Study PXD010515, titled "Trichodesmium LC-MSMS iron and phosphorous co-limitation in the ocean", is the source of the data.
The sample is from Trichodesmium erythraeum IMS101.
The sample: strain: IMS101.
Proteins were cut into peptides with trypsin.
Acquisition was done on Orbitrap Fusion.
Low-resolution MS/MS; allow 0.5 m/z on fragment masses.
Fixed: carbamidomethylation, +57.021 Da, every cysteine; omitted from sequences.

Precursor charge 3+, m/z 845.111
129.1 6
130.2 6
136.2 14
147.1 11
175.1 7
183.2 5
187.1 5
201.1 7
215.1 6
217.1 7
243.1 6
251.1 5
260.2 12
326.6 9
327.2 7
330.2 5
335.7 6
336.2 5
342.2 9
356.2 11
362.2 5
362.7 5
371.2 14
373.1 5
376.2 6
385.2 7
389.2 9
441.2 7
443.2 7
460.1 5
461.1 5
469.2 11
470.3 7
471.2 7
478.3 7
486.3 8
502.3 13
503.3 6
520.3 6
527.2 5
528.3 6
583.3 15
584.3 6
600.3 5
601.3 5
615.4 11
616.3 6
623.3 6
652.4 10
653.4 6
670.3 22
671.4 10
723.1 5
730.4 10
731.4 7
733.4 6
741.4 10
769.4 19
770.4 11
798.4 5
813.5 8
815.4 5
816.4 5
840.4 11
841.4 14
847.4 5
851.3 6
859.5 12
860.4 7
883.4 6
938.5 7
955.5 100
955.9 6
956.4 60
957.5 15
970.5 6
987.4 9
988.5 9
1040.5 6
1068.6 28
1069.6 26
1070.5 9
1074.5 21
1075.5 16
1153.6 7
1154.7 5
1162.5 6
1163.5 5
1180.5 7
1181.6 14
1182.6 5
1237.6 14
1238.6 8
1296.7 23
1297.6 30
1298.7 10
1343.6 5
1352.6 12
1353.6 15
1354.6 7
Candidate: RAQINSVADLLDYSQEDLLEIK 0.99
Modifications: none; Calculated mass: 2532.3071 Da; Intensity explained: 56%; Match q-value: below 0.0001; Protein match: DNA-directed RNA polymerase subunit alpha (rpoA, Q110D1); Organism: Trichodesmium erythraeum; Observed mass: 2532.311 Da; Order not fixed by the main ion series: R1-A2
Fragment matches: Imm-Y (136.2) | y1+ (147.1) | y2-NH3+ (243.1) | y2+ (260.2) | b6++ (335.7) | b3+ (356.2) | y3-H2O+ (371.2) | b7++ (385.2) | y3+ (389.2) | b4+ (469.2) | b9++ (478.3) | y4+ (502.3) | y4+ isotope (503.3) | b5+ (583.3) | b5+ isotope (584.3) | y5+ (615.4) | b6-H2O+ (652.4) | b6+ (670.3) | b6+ isotope (671.4) | y6+ (730.4) | y12++ (733.4) | a7+ (741.4) | b7+ (769.4) | b7+ isotope (770.4) | b8+ (840.4) | y7-H2O+ (841.4) | y14++ (847.4) | y7+ (859.5) | y7+ isotope (860.4) | b9-NH3+ (938.5) | b9+ (955.5) | y8-NH3+ (970.5) | y8+ (987.4) | a10+ (1040.5) | b10+ (1068.6) | y9+ (1074.5) | y9+ isotope (1075.5) | y20++ (1153.6) | b11+ (1181.6) | b11+ isotope (1182.6) | y10+ (1237.6) | y10+ isotope (1238.6) | b12+ (1296.7) | y11+ (1352.6)